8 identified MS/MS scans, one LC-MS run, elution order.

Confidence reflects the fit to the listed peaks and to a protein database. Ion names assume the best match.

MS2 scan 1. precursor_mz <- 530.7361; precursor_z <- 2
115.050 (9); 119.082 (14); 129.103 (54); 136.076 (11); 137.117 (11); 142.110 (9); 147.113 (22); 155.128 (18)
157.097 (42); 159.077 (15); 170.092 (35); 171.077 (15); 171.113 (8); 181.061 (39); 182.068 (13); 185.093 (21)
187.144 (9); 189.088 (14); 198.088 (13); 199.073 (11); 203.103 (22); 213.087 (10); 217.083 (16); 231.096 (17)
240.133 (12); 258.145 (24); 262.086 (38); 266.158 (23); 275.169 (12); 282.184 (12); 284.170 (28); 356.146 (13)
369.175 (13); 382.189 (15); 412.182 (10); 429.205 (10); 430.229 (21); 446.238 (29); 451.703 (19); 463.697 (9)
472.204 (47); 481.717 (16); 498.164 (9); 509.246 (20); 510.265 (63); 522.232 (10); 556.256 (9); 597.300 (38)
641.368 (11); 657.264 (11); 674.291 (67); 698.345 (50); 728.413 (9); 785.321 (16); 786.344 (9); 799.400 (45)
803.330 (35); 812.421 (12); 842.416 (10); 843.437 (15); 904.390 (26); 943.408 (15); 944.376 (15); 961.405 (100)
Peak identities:
- 129.103: a2
- 147.113: y1
- 157.097: b2
- 159.077: internal GT
- 203.103: internal TE-CO
- 213.087: internal TE-H2O
- 231.096: internal TE
- 240.133: b3-H2O
- 258.145: b3
- 275.169: y2
- 369.175: b4-H2O
- 429.205: y4-NH3
- 446.238: y4
- 472.204: y8-H2O^2
- 522.232: parent-NH3^2
- 657.264: y5-NH3
- 674.291: y5
- 785.321: y6-H2O
- 803.330: y6
- 904.390: y7
- 943.408: y8-H2O
- 944.376: y8-NH3
- 961.405: y8
Peptide candidates:
* VGTEC[+125.0477]GNQK - 0.90

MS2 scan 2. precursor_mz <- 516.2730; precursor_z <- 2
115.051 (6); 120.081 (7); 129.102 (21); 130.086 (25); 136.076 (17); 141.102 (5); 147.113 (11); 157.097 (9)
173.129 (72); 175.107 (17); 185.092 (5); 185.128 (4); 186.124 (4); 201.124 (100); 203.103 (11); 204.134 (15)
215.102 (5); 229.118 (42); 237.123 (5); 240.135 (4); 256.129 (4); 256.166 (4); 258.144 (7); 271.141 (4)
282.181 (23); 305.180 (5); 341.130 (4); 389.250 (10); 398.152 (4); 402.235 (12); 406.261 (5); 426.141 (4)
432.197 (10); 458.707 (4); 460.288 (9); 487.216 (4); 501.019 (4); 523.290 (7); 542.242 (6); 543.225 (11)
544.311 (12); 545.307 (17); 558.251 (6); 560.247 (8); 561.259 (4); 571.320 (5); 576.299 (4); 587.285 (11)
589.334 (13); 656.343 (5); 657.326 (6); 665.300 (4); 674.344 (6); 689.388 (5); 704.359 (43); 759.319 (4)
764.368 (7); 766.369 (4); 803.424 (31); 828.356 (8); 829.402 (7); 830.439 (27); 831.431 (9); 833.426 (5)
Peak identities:
- 129.102: y1-H2O
- 130.086: y1-NH3
- 147.113: y1
- 201.124: a2
- 229.118: b2
- 389.250: y2
- 460.288: y3
- 558.251: internal DEAK(+114.04)
- 571.320: y4-H2O
- 589.334: y4
- 704.359: y5
- 803.424: y6
Peptide candidates:
* DLVDEAK(+114.04)K - 0.99
Modified residues: a diglycine remnant of ubiquitin on K7 | Calculated monoisotopic mass: 1030.5295 Da | Error: +1.9 ppm | Order taken from the database: D1-L2

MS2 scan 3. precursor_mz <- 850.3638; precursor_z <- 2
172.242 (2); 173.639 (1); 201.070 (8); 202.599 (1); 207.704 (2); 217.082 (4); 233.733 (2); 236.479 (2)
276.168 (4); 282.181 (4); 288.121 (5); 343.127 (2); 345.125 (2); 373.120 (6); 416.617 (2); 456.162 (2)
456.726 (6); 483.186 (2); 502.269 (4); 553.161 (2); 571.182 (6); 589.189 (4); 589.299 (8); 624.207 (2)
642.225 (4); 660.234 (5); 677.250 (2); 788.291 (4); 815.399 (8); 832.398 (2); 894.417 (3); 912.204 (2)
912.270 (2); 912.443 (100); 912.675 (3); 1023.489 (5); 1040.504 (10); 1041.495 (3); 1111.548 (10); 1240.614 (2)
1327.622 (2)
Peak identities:
- 217.082: internal SE
- 276.168: y2
- 288.121: internal SEA
- 345.125: a3
- 373.120: b3
- 456.726: y8^2
- 502.269: y4
- 571.182: b5-H2O
- 589.189: b5
- 589.299: y5
- 642.225: b6-H2O
- 660.234: b6
- 788.291: b7
- 815.399: y7
- 912.443: y8
- 1023.489: y9-NH3
- 1040.504: y9
- 1111.548: y10
- 1327.622: y12
Peptide candidates:
* SGC[+125.0477]SEAQPPESPETR - 0.90

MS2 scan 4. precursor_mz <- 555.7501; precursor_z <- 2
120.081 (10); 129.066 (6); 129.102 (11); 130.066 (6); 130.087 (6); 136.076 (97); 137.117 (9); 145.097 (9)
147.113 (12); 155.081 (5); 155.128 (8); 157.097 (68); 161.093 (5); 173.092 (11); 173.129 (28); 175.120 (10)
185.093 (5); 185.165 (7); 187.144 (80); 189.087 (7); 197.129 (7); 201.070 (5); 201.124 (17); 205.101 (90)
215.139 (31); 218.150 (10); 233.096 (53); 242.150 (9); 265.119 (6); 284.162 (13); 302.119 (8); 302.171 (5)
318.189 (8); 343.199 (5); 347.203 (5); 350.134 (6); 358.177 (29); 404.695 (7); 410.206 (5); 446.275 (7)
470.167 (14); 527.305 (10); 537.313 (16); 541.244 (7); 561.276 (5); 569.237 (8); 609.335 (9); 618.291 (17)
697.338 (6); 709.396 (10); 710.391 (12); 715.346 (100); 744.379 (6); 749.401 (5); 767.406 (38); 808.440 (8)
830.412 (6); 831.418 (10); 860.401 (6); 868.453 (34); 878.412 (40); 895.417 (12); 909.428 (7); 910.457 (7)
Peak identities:
- 129.102: y1-H2O
- 130.087: y1-NH3
- 136.076: imm(Y)
- 147.113: y1
- 155.081: internal PG
- 205.101: a2
- 233.096: b2
- 358.177: y6^2
- 561.276: y4
- 569.237: internal PGSC[+125.0477]V
- 618.291: y5
- 697.338: y6-H2O
- 715.346: y6
- 860.401: y7-H2O
- 878.412: y7
Peptide candidates:
* TMYPGSC[+125.0477]VK - 0.90

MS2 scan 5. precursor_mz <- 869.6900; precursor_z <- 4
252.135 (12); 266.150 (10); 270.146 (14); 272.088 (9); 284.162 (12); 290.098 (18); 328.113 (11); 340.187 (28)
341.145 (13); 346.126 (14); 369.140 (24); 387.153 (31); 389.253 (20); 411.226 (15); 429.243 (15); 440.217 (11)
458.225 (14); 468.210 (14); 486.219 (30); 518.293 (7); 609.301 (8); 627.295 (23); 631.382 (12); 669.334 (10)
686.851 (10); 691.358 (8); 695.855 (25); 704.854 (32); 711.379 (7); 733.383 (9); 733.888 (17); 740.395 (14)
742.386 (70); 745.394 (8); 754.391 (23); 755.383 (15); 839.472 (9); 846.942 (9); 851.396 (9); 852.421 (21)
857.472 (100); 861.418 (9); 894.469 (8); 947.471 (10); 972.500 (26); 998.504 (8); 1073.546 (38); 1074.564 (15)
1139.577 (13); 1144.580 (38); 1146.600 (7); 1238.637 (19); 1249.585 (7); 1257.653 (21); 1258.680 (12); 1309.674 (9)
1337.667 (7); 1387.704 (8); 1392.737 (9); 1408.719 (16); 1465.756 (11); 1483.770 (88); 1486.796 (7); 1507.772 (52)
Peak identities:
- 252.135: internal PTA-H2O
- 266.150: internal SPV-H2O
- 270.146: internal PTA
- 272.088: b3-H2O
- 284.162: internal SPV
- 290.098: b3
- 340.187: internal PEL
- 369.140: b4-H2O
- 387.153: b4
- 389.253: y2
- 411.226: internal PELA
- 429.243: y6^2
- 458.225: a5
- 468.210: b5-H2O
- 486.219: b5
- 518.293: y3
- 627.295: internal PELATD
- 631.382: y4
- 733.383: y12-H2O^2
- 742.386: y12^2
- 839.472: y6-H2O
- 852.421: b9
- 857.472: y6
- 947.471: b21^2
- 972.500: y7
- 1073.546: y8
- 1144.580: y9
- 1257.653: y10
- 1387.704: y27-H2O^2
- 1465.756: y12-H2O
- 1483.770: y12
Peptide candidates:
* SDSPVPTAPTSGGPKPSTASAVPELATDPELEK(+114.04)K - 0.90
Modified residues: a diglycine remnant of ubiquitin on K33 | Calculated monoisotopic mass: 3474.7366 Da | Error: -1.6 ppm | Order taken from the database: S1-S3, P6-P9, T10-A21, P23-E24, P29-E30, K33-K34

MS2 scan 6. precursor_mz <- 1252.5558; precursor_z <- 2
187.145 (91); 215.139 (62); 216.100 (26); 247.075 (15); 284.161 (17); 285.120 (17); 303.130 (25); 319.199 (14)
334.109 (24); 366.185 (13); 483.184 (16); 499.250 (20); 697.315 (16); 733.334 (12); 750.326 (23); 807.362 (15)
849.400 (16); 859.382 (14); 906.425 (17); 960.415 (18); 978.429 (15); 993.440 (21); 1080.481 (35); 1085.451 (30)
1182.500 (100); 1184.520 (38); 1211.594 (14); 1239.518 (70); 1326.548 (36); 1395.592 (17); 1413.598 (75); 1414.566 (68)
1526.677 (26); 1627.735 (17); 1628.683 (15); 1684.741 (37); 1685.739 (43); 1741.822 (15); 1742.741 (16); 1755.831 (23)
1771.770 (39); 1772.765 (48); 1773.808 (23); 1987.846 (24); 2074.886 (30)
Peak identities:
- 187.145: a2
- 215.139: b2
- 216.100: internal SQ
- 247.075: y1
- 284.161: b3-H2O
- 285.120: internal SQS-H2O
- 303.130: internal SQS
- 334.109: y2
- 499.250: b5-H2O
- 733.334: b7
- 859.382: b9-H2O
- 906.425: b19^2
- 960.415: b10-H2O
- 978.429: b10
- 1085.451: y9
- 1182.500: y10
- 1239.518: y11
- 1326.548: y12
- 1395.592: y13-H2O
- 1413.598: y13
- 1526.677: y14
- 1627.735: y15
- 1684.741: y16
- 1685.739: y16 iso1
- 1771.770: y17
- 1772.765: y17 iso1
- 1987.846: y19
- 2074.886: y20
Peptide candidates:
* TLSQSSESGTLSSGPPGHTMEVSC[+125.0477] - 0.90

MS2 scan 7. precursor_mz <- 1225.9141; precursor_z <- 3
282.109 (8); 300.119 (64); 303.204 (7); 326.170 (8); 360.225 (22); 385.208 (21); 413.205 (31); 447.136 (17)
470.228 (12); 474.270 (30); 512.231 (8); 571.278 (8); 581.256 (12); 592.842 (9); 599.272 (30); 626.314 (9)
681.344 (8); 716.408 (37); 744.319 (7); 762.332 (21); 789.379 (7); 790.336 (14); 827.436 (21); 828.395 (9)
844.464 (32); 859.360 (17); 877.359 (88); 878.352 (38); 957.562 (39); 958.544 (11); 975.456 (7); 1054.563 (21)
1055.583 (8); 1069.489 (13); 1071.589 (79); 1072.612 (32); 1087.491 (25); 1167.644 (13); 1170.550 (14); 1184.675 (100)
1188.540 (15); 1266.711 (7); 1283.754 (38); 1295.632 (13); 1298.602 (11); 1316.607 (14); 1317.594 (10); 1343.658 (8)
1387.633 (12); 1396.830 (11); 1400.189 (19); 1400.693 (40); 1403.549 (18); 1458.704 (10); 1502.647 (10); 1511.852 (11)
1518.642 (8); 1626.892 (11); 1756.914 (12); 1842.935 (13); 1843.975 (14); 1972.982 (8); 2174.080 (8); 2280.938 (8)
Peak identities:
- 282.109: b3-H2O
- 300.119: b3
- 303.204: y3
- 326.170: internal PDL
- 360.225: y4
- 385.208: a4
- 413.205: b4
- 447.136: internal DSDE
- 470.228: b5
- 474.270: y5
- 581.256: b6-H2O
- 592.842: y10^2
- 599.272: b6
- 626.314: internal PLTQAD
- 716.408: y6
- 744.319: b7-H2O
- 762.332: b7
- 827.436: y7-NH3
- 844.464: y7
- 859.360: b8-H2O
- 877.359: b8
- 957.562: y8
- 1054.563: y9-NH3
- 1069.489: b10-H2O
- 1071.589: y9
- 1087.491: b10
- 1167.644: y10-NH3
- 1170.550: b11-H2O
- 1184.675: y10
- 1188.540: b11
- 1266.711: y11-NH3
- 1283.754: y11
- 1298.602: b12-H2O
- 1316.607: b12
- 1387.633: b13
- 1396.830: y12
- 1400.189: y25^2
- 1400.693: y25^2 iso1
- 1502.647: b14
- 1511.852: y13
- 1626.892: y14
- 1842.935: y16
- 2174.080: y19
Peptide candidates:
* SPDLGEYDPLTQADSDESEDDLVLNLQK(+114.04)NGGVK - 0.99
Modified residues: a diglycine remnant of ubiquitin on K28 | Calculated monoisotopic mass: 3674.7071 Da | Error: +3.6 ppm | Order taken from the database: S1-D3, P9-L10, S15-E17, S18-E19, G31-K33

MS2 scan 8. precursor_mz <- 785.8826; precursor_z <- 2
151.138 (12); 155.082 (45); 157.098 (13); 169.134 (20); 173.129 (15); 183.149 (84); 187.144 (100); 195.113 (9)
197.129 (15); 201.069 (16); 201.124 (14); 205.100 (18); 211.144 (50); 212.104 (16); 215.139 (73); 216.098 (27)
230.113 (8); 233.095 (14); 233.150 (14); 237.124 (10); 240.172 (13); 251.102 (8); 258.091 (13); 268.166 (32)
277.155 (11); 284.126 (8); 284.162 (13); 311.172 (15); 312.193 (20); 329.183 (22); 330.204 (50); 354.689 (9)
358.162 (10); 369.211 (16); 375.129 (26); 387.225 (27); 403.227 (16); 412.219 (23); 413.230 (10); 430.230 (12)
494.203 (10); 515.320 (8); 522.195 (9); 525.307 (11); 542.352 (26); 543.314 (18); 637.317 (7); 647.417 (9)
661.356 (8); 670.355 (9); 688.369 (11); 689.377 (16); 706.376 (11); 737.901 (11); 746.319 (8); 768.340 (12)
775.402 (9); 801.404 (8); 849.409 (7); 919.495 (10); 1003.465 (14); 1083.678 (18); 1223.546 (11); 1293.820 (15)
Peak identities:
- 187.144: a2
- 197.129: b2-H2O
- 215.139: b2
- 233.150: y2
- 268.166: internal GPL
- 284.162: b3-H2O
- 311.172: internal LSQ-H2O
- 312.193: y3-H2O
- 329.183: internal LSQ
- 330.204: y3
- 369.211: y4-H2O
- 387.225: y4
- 412.219: b4-H2O
- 430.230: b4
- 515.320: a5
- 525.307: b5-H2O
- 543.314: b5
- 637.317: y6
- 688.369: b6-H2O
- 706.376: b6
- 1003.465: b8-H2O
- 1223.546: b10-H2O
Peptide candidates:
* TLSQLYC[+125.0477]SYGPLT - 0.90

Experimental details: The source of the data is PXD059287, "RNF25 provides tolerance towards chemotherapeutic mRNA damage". Sample from Homo sapiens. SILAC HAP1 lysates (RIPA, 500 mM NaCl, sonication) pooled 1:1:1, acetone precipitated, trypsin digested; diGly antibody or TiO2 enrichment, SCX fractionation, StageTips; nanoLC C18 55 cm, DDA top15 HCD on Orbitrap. Sample conditions: strain: HAP1; material: cells; dose: 5 µM; time: 4 hours; extract: diGly (ubiquitin remnant) peptide enrichment. Cleaved with trypsin. Instrument: Q Exactive Plus (fragmentation by HCD).